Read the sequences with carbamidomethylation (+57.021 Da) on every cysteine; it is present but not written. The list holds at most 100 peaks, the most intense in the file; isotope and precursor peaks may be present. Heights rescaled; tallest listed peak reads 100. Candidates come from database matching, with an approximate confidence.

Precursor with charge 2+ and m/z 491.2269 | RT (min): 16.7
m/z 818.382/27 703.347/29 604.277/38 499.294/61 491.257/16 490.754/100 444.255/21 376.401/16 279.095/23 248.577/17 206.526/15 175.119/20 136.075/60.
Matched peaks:
175.119 y1
444.255 y4
604.277 y5
703.347 y6
818.382 y7
279.095 b2
136.075 imm. Y
Top candidate: YDVCTPAR 0.99
Calculated mass: 980.4386 Da; Error: +0.7 ppm; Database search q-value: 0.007; Order taken from the database: T5-A7

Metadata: Digestion: trypsin. Spectra were acquired by HCD fragmentation; the instrument was Orbitrap Exploris 480.